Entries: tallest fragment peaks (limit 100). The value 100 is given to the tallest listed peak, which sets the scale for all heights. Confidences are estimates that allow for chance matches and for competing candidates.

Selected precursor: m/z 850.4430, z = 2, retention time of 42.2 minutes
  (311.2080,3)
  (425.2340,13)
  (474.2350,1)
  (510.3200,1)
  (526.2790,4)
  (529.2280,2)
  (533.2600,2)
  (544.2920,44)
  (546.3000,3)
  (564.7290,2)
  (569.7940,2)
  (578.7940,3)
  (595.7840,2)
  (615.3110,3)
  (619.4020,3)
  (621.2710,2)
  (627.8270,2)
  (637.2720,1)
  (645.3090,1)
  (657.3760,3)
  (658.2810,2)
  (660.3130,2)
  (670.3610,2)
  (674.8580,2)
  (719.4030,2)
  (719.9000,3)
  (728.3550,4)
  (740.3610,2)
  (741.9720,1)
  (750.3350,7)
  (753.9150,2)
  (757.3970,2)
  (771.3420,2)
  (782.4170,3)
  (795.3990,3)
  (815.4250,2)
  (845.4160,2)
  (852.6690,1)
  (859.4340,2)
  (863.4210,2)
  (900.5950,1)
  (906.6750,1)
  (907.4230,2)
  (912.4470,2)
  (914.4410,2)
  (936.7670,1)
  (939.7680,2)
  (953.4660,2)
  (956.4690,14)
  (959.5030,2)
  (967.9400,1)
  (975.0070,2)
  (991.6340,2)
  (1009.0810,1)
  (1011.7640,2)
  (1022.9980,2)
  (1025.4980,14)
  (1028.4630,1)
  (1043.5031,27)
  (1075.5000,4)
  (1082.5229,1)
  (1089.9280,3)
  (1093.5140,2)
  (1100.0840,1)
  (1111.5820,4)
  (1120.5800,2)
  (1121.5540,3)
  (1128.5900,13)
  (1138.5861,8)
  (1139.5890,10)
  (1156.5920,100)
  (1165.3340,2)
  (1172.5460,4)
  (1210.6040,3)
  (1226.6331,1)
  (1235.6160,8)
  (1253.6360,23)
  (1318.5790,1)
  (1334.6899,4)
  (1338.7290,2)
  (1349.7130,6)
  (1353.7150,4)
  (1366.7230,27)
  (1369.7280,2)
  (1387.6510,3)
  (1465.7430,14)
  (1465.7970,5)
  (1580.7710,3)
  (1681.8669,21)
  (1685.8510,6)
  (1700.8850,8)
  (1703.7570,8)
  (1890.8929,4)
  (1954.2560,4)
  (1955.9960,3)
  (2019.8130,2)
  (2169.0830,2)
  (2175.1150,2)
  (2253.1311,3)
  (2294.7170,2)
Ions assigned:
544.2920,y5
657.3760,y6
859.4340,y8
728.3550,b6
956.4690,b8
1043.5031,b9
1156.5920,b10
578.7940,b10^2+
1253.6360,b11
1366.7230,b12
1465.7970,b13
526.2790,y5-H2O
1025.4980,b9-H2O
1138.5861,b10-H2O
569.7940,b10-H2O^2+
1235.6160,b11-H2O
674.8580,b12-H2O^2+
1128.5900,a10
1338.7290,a12
425.2340,PLVD internal
1139.5890,b10-H2O isotope
Top candidate: NLRETNLDSLPLVDT
Reliability: 99%
PTMs: none
Molecular formula: C72H122N20O27
Precursor mass error: -4.3 ppm
Intensity explained: 59%
Cleavages seen: 8 of 14
Source protein: Vimentin (VIM, P08670)
Observed mass: 1698.871 Da
Order not shown by the fragments: N1-N6, D14-T15

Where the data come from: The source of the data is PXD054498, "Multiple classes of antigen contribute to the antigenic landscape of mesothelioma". The sample was sourced from Homo sapiens. Proteolytic digestion was not part of the sample preparation. Tandem mass spectra were obtained on Bruker Daltonics timsTOF series.